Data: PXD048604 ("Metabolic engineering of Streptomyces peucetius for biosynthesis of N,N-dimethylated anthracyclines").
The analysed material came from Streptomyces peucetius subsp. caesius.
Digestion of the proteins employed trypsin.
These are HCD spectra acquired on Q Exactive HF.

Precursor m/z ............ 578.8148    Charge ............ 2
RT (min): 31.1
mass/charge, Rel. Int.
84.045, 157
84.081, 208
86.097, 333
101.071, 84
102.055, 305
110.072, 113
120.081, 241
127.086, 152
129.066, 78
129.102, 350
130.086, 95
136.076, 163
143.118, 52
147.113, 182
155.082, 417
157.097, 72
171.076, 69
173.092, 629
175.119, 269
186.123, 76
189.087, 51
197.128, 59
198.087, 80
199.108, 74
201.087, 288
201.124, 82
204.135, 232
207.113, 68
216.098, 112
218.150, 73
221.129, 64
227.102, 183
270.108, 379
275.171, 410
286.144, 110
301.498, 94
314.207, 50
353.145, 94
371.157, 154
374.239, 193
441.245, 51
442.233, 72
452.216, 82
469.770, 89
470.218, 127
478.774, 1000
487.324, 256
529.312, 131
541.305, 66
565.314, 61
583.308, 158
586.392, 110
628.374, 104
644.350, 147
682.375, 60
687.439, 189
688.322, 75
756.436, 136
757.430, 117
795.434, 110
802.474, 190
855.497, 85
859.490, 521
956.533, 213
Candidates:
  AEPGDTVLVAGK (confidence 0.99)
Modified residues: none | Molecular formula: C50H85N13O18 | Precursor error: +1.3 ppm | Intensity explained: 71% | Bond coverage: 10 of 11 | Residues the ladder does not order: A1-E2
Annotated peaks:
y10++	478.774
a2	173.092
y9	859.490
PG internal	155.082
y3	275.171
PGD internal	270.108
y1-H2O	129.102
L/I immonium	86.097
E immonium	102.055
b2	201.087
y5	487.324
y2	204.135
y10	956.533
K-NH3 immonium	84.081
y4	374.239
y8	802.474
y7	687.439
EP internal	227.102
y1	147.113
PGDTVL internal	583.308
E-H2O immonium	84.045
PGDT internal	371.157
PG-CO internal	127.086
y6	586.392
y1-NH3	130.086
y10-H2O++	469.770
AG-CO internal	101.071
TV internal	201.124
AG internal	129.066
y2-H2O	186.123
EP-CO internal	199.108
TVL internal	314.207